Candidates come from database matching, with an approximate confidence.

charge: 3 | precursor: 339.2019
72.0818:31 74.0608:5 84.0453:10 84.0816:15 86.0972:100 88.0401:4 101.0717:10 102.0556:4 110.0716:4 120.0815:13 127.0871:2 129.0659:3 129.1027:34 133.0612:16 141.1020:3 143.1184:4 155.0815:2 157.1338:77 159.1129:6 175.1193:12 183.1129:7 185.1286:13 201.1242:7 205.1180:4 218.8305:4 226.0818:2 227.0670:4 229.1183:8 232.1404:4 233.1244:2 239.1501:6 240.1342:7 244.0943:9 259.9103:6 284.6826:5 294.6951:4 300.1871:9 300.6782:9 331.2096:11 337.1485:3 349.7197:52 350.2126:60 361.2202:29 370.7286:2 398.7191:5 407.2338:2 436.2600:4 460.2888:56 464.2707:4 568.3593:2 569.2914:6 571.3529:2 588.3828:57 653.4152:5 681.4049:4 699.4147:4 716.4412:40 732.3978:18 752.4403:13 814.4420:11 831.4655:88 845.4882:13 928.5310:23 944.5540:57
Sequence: ALDQKVRSV (very strong, 99%)
PTMs: none | Elemental formula: C43H78N14O14 | Mass error: +1.6 ppm | Intensity explained: 73% | Cleavages seen: 7 of 8 | Protein: Microtubule-associated protein 1A (MAP1A, P78559) | Order taken from the database: S8-V9
Interpreted peaks:
205.1180  y2
361.2202  y3
460.2888  y4
588.3828  y5
294.6951  y5 2+
716.4412  y6
831.4655  y7
944.5540  y8
185.1286  b2
571.3529  y5-NH3
699.4147  y6-NH3
349.7197  y6-H2O 2+
350.2126  y6-NH3 2+
814.4420  y7-NH3
407.2338  y7-H2O 2+
464.2707  y8-NH3 2+
157.1338  a2
201.1242  int. LD-CO
229.1183  int. LD
244.0943  int. DQ
72.0818  imm(V)
84.0453  imm(Q-NH3)
84.0816  imm(K-NH3)
86.0972  imm(L/I)
88.0401  imm(D)
101.0717  imm(Q)

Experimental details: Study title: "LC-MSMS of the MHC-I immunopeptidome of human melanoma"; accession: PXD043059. The sample material stems from Homo sapiens. Enzyme: none (no digestion step). Spectra from orbitrap.